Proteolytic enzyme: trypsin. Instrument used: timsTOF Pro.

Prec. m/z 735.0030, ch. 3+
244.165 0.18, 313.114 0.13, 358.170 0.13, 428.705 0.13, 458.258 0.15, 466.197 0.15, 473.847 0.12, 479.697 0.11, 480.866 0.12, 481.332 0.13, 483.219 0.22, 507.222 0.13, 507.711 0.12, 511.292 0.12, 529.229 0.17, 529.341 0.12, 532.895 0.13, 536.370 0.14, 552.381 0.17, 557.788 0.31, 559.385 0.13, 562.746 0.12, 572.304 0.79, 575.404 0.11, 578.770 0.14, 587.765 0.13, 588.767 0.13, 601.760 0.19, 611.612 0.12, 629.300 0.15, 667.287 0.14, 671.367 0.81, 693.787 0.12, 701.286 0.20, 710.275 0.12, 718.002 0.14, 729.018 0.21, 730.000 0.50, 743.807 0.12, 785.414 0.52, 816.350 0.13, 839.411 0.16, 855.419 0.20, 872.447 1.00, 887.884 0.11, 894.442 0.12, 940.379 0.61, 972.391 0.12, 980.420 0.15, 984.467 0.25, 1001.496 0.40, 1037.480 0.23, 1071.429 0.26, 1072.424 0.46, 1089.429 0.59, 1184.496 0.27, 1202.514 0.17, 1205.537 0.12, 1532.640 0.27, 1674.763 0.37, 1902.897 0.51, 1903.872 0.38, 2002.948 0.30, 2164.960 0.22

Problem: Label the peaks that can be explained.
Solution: y2 at 244.165, y4 at 458.258, y5 at 572.304, y6 at 671.367, y7 at 785.414, y8 at 872.447, y9 at 1001.496, y10²⁺ at 557.788, y14 at 1674.763, y15²⁺ at 894.442, y16 at 1902.897, y18²⁺ at 1037.480, b5 at 529.229, b8²⁺ at 479.697, b9 at 1089.429, b10 at 1202.514, b10²⁺ at 601.760, b13 at 1532.640, b14²⁺ at 816.350, b17²⁺ at 980.420, y8-NH3 at 855.419, y9-NH3 at 984.467, b8-H2O at 940.379, b9-H2O at 1071.429, b10-H2O at 1184.496, b12-NH3²⁺ at 701.286

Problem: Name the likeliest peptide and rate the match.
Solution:
  EGNDLYHEMIESNVNVDPK	99%